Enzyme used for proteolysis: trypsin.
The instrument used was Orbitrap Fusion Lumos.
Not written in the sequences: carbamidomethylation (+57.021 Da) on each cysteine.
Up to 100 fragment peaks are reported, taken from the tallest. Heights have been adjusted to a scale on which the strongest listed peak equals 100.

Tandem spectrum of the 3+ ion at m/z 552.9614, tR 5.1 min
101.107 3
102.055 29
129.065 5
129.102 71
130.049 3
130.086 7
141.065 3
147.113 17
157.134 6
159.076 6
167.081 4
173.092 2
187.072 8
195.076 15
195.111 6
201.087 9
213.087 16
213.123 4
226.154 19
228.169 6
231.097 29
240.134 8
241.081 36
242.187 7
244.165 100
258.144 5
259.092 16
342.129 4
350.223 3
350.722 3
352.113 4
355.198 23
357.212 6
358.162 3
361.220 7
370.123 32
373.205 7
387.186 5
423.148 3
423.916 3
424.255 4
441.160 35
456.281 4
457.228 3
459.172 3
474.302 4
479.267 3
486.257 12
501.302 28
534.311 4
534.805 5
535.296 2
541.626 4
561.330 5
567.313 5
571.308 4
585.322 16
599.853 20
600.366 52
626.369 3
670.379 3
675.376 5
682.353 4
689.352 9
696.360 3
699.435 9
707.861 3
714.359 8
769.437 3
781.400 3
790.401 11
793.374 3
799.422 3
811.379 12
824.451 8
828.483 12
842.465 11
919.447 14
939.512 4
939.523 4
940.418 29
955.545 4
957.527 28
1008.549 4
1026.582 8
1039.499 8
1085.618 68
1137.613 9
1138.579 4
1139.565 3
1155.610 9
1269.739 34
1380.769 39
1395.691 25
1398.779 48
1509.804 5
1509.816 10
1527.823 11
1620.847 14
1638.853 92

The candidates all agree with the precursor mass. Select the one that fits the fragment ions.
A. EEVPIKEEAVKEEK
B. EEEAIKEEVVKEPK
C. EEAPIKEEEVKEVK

The answer is B.

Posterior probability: 0.99
Peak annotations: y1 (147.113) | y2 (244.165) | y3 (373.205) | y4 (501.302) | y5 (600.366) | y6 (699.435) | y6 2+ (350.223) | y7 (828.483) | y8 (957.527) | y8 2+ (479.267) | y9 (1085.618) | y10 2+ (599.853) | y11 (1269.739) | y11 3+ (423.916) | y12 (1398.779) | y13 (1527.823) | b2 (259.092) | b4 (459.172) | y1-H2O (129.102) | y1-NH3 (130.086) | y2-H2O (226.154) | y3-H2O (355.198) | y8-H2O (939.512) | y9-H2O 2+ (534.311) | y11-H2O 2+ (626.369) | y12-H2O (1380.769) | y13-H2O (1509.816) | b2-H2O (241.081) | b3-H2O (370.123) | b4-H2O (441.160) | b7-H2O (811.379) | b8-H2O (940.418) | b9-H2O (1039.499) | b12-H2O (1395.691) | a1 (102.055) | a2 (231.097) | int EA-CO (173.092) | int EA (201.087) | int VK (228.169) | int KE-H2O (240.134) | int IK (242.187) | int KE (258.144) | int VKE (357.212) | int EEV (358.162) | int KEE (387.186) | int EVVK (456.281) | int EEVV (457.228) | int KEEV (486.257) | imm(K) (101.107) | y11 3+ isotope (424.255)